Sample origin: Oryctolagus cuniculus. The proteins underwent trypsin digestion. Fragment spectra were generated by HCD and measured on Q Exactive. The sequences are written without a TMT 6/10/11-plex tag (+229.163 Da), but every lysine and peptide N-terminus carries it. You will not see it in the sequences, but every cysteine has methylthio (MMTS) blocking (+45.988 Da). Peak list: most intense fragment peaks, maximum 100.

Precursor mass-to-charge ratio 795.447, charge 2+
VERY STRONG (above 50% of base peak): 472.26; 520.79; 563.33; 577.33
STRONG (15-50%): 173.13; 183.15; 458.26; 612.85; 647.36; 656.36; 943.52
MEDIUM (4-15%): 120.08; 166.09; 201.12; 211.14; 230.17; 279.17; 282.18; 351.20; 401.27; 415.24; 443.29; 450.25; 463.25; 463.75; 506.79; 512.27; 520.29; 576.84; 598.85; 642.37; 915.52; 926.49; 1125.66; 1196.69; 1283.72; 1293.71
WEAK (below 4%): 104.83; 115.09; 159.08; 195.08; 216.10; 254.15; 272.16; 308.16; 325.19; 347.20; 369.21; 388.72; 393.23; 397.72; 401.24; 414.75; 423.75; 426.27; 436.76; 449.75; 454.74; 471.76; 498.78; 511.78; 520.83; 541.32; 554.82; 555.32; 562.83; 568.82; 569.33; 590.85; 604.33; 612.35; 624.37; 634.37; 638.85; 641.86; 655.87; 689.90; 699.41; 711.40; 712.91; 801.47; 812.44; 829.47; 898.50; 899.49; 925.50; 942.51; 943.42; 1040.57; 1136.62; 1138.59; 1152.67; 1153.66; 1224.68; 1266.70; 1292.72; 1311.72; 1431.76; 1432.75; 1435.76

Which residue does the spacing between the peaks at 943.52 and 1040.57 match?
Gap 97.05: proline (P), residue mass 97.05.

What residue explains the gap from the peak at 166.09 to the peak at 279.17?
The peaks are 113.08 apart, matching leucine or isoleucine (L/I) with residue mass 113.08.

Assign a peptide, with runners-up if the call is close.
GRPTSTNPIASIF
Match confidence: 0.99

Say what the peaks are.
b8²⁺ at 520.79, b7²⁺ at 472.26, b9²⁺ at 577.33, b10²⁺ at 612.85, b11-H2O²⁺ at 647.36, b7 at 943.52, internal-SI-CO at 173.13, b11²⁺ at 656.36, internal-PI-CO at 183.15, a9 at 1125.66, b7-NH3 at 926.49, a7 at 915.52, a11 at 1283.72, internal-PI at 211.14, y1 at 166.09, y2 at 279.17, Imm-F at 120.08, b8-NH3²⁺ at 512.27, b7-NH3²⁺ at 463.75, internal-SI at 201.12, a10 at 1196.69, b11-H2O at 1293.71, b7-H2O²⁺ at 463.25, b6²⁺ at 415.24, b2 at 443.29, whole tag at 230.17, internal-PIA at 282.18, b10 at 1224.68, b9 at 1153.66, b8-H2O²⁺ at 511.78, internal-IAS-H2O at 254.15, b6-NH3 at 812.44, internal-PIAS at 369.21, b2-NH3 at 426.27, b11 at 1311.72, b9-NH3²⁺ at 568.82, a6 at 801.47, b6 at 829.47, internal-AS at 159.08, b5-NH3 at 711.40, b8 at 1040.57, b4-NH3 at 624.37, internal-IAS at 272.16, b7-H2O at 925.50, b9-NH3 at 1136.62, b12²⁺ at 712.91, internal-NPI at 325.19, internal-TN at 216.10, b10-NH3²⁺ at 604.33

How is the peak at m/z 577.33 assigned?
The signal at m/z 577.33 corresponds to b9²⁺, namely the first 9 residues (GRPTSTNPI), charge 2+.

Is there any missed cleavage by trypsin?
There are none.

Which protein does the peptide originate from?
Isocitrate dehydrogenase [NADP] (IDH2, A0A5F9DQ55), residues 379 to 391.